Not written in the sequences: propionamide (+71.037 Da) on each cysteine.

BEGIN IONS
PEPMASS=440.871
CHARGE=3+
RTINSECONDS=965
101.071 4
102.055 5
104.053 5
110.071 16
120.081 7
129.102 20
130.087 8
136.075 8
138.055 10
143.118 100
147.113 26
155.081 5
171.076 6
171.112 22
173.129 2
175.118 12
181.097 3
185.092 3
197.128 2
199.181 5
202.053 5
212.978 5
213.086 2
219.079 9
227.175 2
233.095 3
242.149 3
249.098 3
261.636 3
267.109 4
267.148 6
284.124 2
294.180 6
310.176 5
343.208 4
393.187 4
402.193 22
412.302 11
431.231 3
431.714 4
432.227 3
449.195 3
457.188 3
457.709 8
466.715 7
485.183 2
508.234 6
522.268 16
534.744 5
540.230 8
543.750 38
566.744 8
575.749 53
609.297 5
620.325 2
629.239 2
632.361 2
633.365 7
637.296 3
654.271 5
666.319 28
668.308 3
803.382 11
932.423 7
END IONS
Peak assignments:
175.12: y1
522.27: y4
261.64: y4^2
609.30: y5
666.32: y6
803.38: y7
402.19: y7^2
932.42: y8
466.72: y8^2
540.23: y9^2
575.75: y10^2
171.11: b2
242.15: b3
393.19: y7-18^2
457.71: y8-18^2
508.23: y9-64^2
543.75: y10-64^2
566.74: y10-18^2
143.12: a2
185.09: SP internal
219.08: AM(+15.99) internal
249.10: EH-18 internal
267.11: EH internal
485.18: AM(+15.99)EH internal
102.06: imm(E)
104.05: imm(M)
110.07: imm(H)
136.08: imm(Y)
Ranking: {"GLAM(+15.99)EHGSPYSR": "99%"}
Monoisotopic mass: 1319.5928 Da | Bonds covered: 8 of 11 | Source protein: Plasmalemma vesicle associated protein (PLVAP, Q3ZC85) | Position in protein: 2-13

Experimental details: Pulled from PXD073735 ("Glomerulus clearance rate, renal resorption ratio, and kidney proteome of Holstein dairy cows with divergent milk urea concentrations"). Organism of origin: Bos taurus. Sample details: strain: German Holstein; material: kidney cortex and medulla; medium: total mixed ration, 15% crude protein. The proteins had been digested by trypsin. The instrument used was Q Exactive HF.